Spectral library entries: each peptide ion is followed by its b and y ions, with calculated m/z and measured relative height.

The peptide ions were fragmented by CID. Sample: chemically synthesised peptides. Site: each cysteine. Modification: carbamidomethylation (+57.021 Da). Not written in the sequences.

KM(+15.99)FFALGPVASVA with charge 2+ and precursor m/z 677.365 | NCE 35
-----
276.155 ... 34 y3
347.193 ... 34 y4
423.206 ... 34 b3
504.273 ... 69 b9^2+
543.314 ... 103 y6
570.274 ... 241 b4
583.307 ... 310 b11^2+
600.335 ... 396 y7
632.842 ... 999 b12^2+
641.312 ... 258 b5
713.419 ... 138 y8
754.396 ... 620 b6
784.456 ... 138 y9
811.417 ... 155 b7
931.525 ... 34 y10
1007.538 ... 224 b9
1078.593 ... 224 y11
1165.607 ... 138 b11
-----

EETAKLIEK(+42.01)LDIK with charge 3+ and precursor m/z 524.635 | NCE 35
-----
244.658 ... 10 y4^2+
259.092 ... 10 b2
260.197 ... 180 y2
329.710 ... 70 y5^2+
336.682 ... 70 b6^2+
360.140 ... 10 b3
375.224 ... 350 y3
393.224 ... 370 b7^2+
394.232 ... 290 y6^2+
431.177 ... 10 b4
450.774 ... 589 y7^2+
457.745 ... 240 b8^2+
488.308 ... 370 y4
507.316 ... 210 y8^2+
542.798 ... 370 b9^2+
559.272 ... 220 b5
599.340 ... 390 b10^2+
657.406 ... 679 y11^2+
658.413 ... 360 y5
672.356 ... 999 b6
713.395 ... 999 b12^2+
721.927 ... 10 y12^2+
785.440 ... 300 b7
787.456 ... 809 y6
900.540 ... 130 y7
914.483 ... 60 b8
1084.589 ... 20 b9
-----

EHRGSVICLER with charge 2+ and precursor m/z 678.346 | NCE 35
-----
423.210 ... 10 b3
526.769 ... 10 b9^2+
545.295 ... 40 y9^2+
567.263 ... 10 b5
577.276 ... 20 y4
591.290 ... 10 b10^2+
613.825 ... 999 y10^2+
666.332 ... 10 b6
690.360 ... 20 y5
779.416 ... 10 b7
933.482 ... 80 y8
1052.531 ... 30 b9
1181.573 ... 50 b10
1226.642 ... 10 y10
-----

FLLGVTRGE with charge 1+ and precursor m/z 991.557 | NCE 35
-----
361.183 ... 20 y3
374.244 ... 20 b3
431.265 ... 70 b4
462.231 ... 50 y4
530.334 ... 110 b5
561.299 ... 50 y5
618.321 ... 100 y6
631.381 ... 50 b6
731.405 ... 180 y7
787.482 ... 999 b7
844.489 ... 490 y8
-----

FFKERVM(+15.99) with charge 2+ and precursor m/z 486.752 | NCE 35
-----
166.053 ... 40 y1
265.122 ... 30 y2
276.644 ... 40 b4^2+
295.144 ... 150 b2
339.684 ... 619 y5^2+
354.695 ... 20 b5^2+
404.229 ... 50 b6^2+
413.218 ... 519 y6^2+
421.223 ... 180 y3
423.239 ... 30 b3
550.265 ... 699 y4
552.282 ... 70 b4
678.360 ... 999 y5
708.383 ... 40 b5
807.451 ... 80 b6
825.429 ... 50 y6
-----

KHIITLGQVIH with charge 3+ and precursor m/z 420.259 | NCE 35
-----
156.077 ... 160 y1
246.668 ... 50 b4^2+
248.648 ... 30 y4^2+
266.161 ... 60 b2
269.161 ... 110 y2
277.158 ... 80 y5^2+
297.192 ... 140 b5^2+
333.700 ... 190 y6^2+
353.734 ... 360 b6^2+
368.229 ... 250 y3
379.245 ... 160 b3
382.245 ... 220 b7^2+
384.224 ... 190 y7^2+
440.766 ... 70 y8^2+
446.274 ... 110 b8^2+
492.329 ... 250 b4
496.288 ... 330 y4
497.308 ... 70 y9^2+
552.350 ... 140 b10^2+
553.309 ... 999 y5
565.838 ... 50 y10^2+
593.377 ... 200 b5
666.393 ... 190 y6
706.461 ... 100 b6
763.482 ... 20 b7
767.441 ... 90 y7
990.609 ... 10 b9
-----

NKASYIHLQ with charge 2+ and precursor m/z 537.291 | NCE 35
-----
243.145 ... 184 b2
260.160 ... 92 y2
314.182 ... 138 b3
397.219 ... 149 y3
401.214 ... 80 b4
407.714 ... 184 b7^2+
464.256 ... 172 b8^2+
480.269 ... 184 y8^2+
510.303 ... 138 y4
564.278 ... 69 b5
673.367 ... 126 y5
677.362 ... 115 b6
760.399 ... 562 y6
814.421 ... 184 b7
831.436 ... 999 y7
927.505 ... 149 b8
-----

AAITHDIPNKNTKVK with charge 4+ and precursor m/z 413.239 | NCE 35
-----
143.081 ... 30 b2
310.191 ... 20 y8^3+
347.885 ... 180 y9^3+
426.226 ... 20 b12^3+
431.914 ... 60 y11^3+
464.782 ... 80 y8^2+
465.597 ... 230 y12^3+
503.291 ... 999 y13^3+
521.324 ... 100 y9^2+
526.970 ... 320 y14^3+
578.838 ... 20 y10^2+
609.299 ... 50 b6
647.367 ... 40 y11^2+
697.891 ... 20 y12^2+
-----

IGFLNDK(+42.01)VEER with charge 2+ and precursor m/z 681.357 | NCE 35
-----
304.162 ... 170 y2
318.181 ... 210 b3
415.724 ... 20 b7^2+
431.265 ... 70 b4
433.204 ... 390 y3
465.258 ... 10 b8^2+
466.228 ... 40 y7^2+
522.770 ... 120 y8^2+
532.273 ... 280 y4
545.308 ... 90 b5
596.304 ... 460 y9^2+
624.815 ... 180 y10^2+
660.335 ... 160 b6
702.378 ... 310 y5
817.405 ... 370 y6
830.441 ... 60 b7
929.509 ... 150 b8
931.448 ... 999 y7
1044.532 ... 400 y8
1058.552 ... 100 b9
1187.594 ... 50 b10
1191.600 ... 40 y9
1248.622 ... 80 y10
-----

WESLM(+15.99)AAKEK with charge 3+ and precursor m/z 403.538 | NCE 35
-----
316.129 ... 161 b2
347.184 ... 64 y6^2+
447.242 ... 999 y8^2+
511.763 ... 548 y9^2+
531.750 ... 97 b9^2+
546.325 ... 97 y5
-----

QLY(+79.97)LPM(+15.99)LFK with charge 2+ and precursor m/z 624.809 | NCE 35
-----
242.150 ... 20 b2
294.181 ... 90 y2
407.265 ... 110 y3
485.180 ... 20 b3
504.237 ... 80 y7^2+
554.301 ... 60 y4
598.264 ... 200 b4
651.353 ... 999 y5
764.438 ... 100 y6
842.352 ... 10 b6
955.436 ... 10 b7
1007.467 ... 140 y7
1102.504 ... 10 b8
1120.551 ... 20 y8
-----

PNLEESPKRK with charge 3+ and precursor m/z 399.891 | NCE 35
-----
212.103 ... 191 b2
264.684 ... 85 y4^2+
303.214 ... 21 y2
308.200 ... 489 y5^2+
325.187 ... 64 b3
372.722 ... 298 y6^2+
431.309 ... 21 y3
437.243 ... 202 y7^2+
454.230 ... 106 b4
493.785 ... 574 y8^2+
526.280 ... 85 b9^2+
528.362 ... 53 y4
550.807 ... 999 y9^2+
583.272 ... 85 b5
615.394 ... 32 y5
744.436 ... 21 y6
-----

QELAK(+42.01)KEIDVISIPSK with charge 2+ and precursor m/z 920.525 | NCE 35
-----
331.198 ... 999 y3
371.193 ... 40 b3
429.750 ... 20 y8^2+
442.230 ... 80 b4
444.282 ... 90 y4
486.292 ... 10 y9^2+
531.314 ... 270 y5
549.295 ... 10 b9^2+
598.830 ... 20 b10^2+
612.335 ... 90 b5
614.861 ... 20 y11^2+
644.398 ... 190 y6
655.372 ... 30 b11^2+
698.888 ... 70 b12^2+
699.914 ... 80 y12^2+
735.432 ... 110 y13^2+
740.430 ... 70 b6
743.466 ... 490 y7
755.430 ... 110 b13^2+
791.974 ... 150 y14^2+
803.956 ... 20 b14^2+
847.472 ... 50 b15^2+
856.496 ... 140 y15^2+
858.493 ... 180 y8
869.473 ... 70 b7
971.577 ... 150 y9
982.557 ... 70 b8
1097.584 ... 220 b9
1100.620 ... 340 y10
1196.652 ... 60 b10
1228.715 ... 340 y11
1309.736 ... 130 b11
1396.768 ... 80 b12
1398.820 ... 70 y12
1469.857 ... 60 y13
1509.852 ... 390 b13
1582.941 ... 20 y14
1693.937 ... 10 b15
-----

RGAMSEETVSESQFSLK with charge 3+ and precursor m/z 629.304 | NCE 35
-----
260.197 ... 97 y2
347.229 ... 280 y3
355.198 ... 24 y6^2+
381.166 ... 24 b7^2+
416.207 ... 37 b4
419.719 ... 12 y7^2+
431.690 ... 158 b8^2+
463.235 ... 268 y8^2+
481.224 ... 426 b9^2+
494.297 ... 317 y4
503.239 ... 61 b5
512.769 ... 97 y9^2+
524.740 ... 353 b10^2+
563.293 ... 73 y10^2+
589.261 ... 231 b11^2+
622.356 ... 158 y5
632.282 ... 12 b6
692.336 ... 24 y12^2+
696.807 ... 305 b13^2+
709.388 ... 573 y6
761.325 ... 244 b7
770.341 ... 585 b14^2+
813.857 ... 366 b15^2+
836.890 ... 37 y15^2+
838.430 ... 317 y7
862.372 ... 366 b8
865.401 ... 12 y16^2+
870.399 ... 280 b16^2+
925.463 ... 999 y8
961.441 ... 256 b9
1024.531 ... 61 y9
1048.473 ... 37 b10
1125.579 ... 24 y10
-----